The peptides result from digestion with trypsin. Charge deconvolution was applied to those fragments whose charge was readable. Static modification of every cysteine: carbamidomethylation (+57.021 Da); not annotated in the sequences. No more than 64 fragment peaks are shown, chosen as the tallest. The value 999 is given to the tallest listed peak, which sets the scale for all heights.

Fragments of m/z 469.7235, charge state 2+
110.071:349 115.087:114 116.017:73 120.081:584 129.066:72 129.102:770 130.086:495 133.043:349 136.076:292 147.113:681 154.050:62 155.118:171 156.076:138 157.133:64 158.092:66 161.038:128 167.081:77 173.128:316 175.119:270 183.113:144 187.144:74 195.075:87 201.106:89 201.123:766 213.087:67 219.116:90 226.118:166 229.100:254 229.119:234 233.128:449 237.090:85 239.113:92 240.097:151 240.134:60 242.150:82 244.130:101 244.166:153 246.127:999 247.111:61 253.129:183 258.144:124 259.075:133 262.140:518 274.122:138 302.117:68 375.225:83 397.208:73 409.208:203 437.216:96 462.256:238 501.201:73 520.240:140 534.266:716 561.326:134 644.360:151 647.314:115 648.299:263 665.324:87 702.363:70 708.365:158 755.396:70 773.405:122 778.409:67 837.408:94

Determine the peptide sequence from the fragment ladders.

The neutral mass calculated from the precursor m/z 469.7235 and charge 2+ is 937.432 Da.

Start at 19.018 (water plus a proton) and follow the y series from the C-terminus:
y1 147.113: +128.095 = K
y2 262.140: +115.027 = D
y3 409.208: +147.068 = F
y5 665.324: +256.116 = tentatively Q + Q
y6 778.409: +113.085 = L/I
Remainder from the last y ion to MH+: 160.03 = C(+57.02)

From these steps alone: CL(256.116 Da)FDK. L stands for leucine or isoleucine, which have the same mass.

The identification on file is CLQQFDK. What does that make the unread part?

256.116 = QQ (calculated 256.117)
The peptide's calculated mass is 937.433 Da.

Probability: 0.98
Labelled peaks:
147.113,y1+
262.140,y2+
409.208,y3+
665.324,y5+
778.409,y6+
274.122,b2+
129.102,y1-H2O+
130.086,y1-NH3+
244.130,y2-H2O+
520.240,y4-NH3+
647.314,y5-H2O+
648.299,y5-NH3+
133.043,a1+
246.127,a2+
120.081,imm. F